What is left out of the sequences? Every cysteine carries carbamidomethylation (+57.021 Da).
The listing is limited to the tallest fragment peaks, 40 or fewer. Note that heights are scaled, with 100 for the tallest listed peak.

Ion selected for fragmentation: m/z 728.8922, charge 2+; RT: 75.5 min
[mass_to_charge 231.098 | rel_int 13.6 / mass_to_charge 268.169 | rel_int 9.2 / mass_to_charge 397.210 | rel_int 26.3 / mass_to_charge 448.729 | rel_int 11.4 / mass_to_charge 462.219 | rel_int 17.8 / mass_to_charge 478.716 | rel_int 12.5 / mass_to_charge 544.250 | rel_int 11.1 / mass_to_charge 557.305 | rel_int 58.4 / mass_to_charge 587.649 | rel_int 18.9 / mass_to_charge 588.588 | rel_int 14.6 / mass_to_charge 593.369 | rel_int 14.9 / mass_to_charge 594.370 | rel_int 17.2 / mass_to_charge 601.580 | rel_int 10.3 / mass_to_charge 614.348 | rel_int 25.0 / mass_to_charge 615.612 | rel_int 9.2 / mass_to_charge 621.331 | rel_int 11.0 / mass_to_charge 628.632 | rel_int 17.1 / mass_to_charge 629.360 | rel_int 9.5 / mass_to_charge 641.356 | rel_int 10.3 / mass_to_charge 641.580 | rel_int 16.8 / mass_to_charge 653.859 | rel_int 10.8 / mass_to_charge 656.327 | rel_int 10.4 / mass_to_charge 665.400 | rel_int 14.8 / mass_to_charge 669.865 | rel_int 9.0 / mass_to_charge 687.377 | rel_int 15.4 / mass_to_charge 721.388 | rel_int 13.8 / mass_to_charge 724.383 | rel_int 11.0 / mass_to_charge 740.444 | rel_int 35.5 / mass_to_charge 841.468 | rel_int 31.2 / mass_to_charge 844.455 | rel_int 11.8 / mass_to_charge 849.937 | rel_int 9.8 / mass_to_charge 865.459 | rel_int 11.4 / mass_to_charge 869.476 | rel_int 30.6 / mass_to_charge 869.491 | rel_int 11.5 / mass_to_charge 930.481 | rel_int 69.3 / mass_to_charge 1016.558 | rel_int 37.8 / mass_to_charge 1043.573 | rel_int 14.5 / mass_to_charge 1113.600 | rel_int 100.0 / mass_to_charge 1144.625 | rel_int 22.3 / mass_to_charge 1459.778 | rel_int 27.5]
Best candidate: TEIPFEFPLHVK, probability 0.99
Modifications: none; Mass error: -4.4 ppm; Explained intensity: 34%; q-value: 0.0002; From protein: Vacuolar protein sorting-associated protein 26C (VPS26C, A0AAA9TER0); Residues whose order the peaks leave open: T1-E2, P8-K12
Ion assignments:
| m/z | ion |
|---|---|
| 231.10 | b2+ |
| 557.31 | y9++ |
| 593.37 | y5+ |
| 669.87 | y11-NH3++ |
| 740.44 | y6+ |
| 869.49 | y7+ |
| 1016.56 | y8+ |
| 1113.60 | y9+ |

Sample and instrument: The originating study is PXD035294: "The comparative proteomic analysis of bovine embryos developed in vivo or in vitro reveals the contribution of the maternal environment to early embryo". The sample was taken from Bos taurus. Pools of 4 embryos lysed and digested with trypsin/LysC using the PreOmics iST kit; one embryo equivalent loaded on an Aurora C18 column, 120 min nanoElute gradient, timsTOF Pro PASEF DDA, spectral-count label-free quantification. Peptides were produced with trypsin as the protease. The instrument in this experiment was timsTOF.